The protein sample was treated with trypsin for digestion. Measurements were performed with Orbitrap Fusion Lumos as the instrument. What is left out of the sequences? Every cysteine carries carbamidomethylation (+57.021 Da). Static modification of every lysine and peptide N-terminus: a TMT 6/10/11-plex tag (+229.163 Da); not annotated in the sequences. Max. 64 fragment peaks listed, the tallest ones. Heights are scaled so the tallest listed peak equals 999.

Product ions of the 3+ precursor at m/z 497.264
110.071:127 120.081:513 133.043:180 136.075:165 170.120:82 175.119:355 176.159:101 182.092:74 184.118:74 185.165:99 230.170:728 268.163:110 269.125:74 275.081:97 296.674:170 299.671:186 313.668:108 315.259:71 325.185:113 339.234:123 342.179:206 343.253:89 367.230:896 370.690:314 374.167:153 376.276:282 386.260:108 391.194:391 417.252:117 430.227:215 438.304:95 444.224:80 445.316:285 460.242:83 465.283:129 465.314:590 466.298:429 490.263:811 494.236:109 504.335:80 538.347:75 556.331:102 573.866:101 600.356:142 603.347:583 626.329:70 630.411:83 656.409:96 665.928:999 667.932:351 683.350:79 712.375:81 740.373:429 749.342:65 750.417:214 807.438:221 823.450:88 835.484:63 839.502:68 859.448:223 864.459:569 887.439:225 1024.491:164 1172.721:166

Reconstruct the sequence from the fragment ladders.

Precursor record: m/z 497.264 | charge 3+ | neutral mass 1488.770 Da.

y series, reading in from the C-terminus, initial value water plus a proton (19.018):
y1 175.119: +156.101 = R
y3 391.194: +216.075 = a gap that may be D + T, or E + S (this step gives no order)
y4 490.263: +99.069 = V
y5 603.347: +113.084 = L/I
y6 750.417: +147.070 = F
y7 807.438: +57.021 = G
y8 864.459: +57.021 = G
y9 1024.491: +160.032 = C(+57.02)
From the final y ion to the full peptide (MH+): 465.29 = a gap that may be H + V, after taking off the terminal +229.16 (this step gives no order)

Reading the b ions from the N-terminus, with a proton (1.007) as the start:
b1 367.230: +366.223 = H with the terminal +229.16
b2 466.298: +99.068 = V
b3 626.329: +160.031 = C(+57.02)
b4 683.350: +57.021 = G
b5 740.373: +57.023 = G
b6 887.439: +147.066 = F

These steps get as far as HVCGGFLV[216.075 Da]R, leaving the gaps open. Read L as L or I.

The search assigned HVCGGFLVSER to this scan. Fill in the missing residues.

SE accounts for the 216.075 gap (calc. 216.075).
The peptide's calculated mass is 1488.771 Da.

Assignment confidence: secure, 99%
Annotated peaks: 367.230 is b(1)+, 490.263 is y(4)+, 230.170 is tag ion, 603.347 is y(5)+, 864.459 is y(8)+, 120.081 is imm F, 740.373 is b(5)+, 466.298 is b(2)+, 391.194 is y(3)+, 175.119 is y(1)+, 370.690 is b(5)++, 887.439 is b(6)+, 859.448 is a(6)+, 807.438 is y(7)+, 750.417 is y(6)+, 342.179 is b(4)++, 133.043 is imm C(cam), 1024.491 is y(9)+, 374.167 is y(3)-NH3+, 110.071 is imm H, 339.234 is a(1)+, 417.252 is int GFLV, 313.668 is b(3)++, 275.081 is int CGG, 438.304 is a(2)+, 712.375 is a(5)+, 444.224 is b(6)++, 683.350 is b(4)+, 184.118 is b(1)++, 626.329 is b(3)+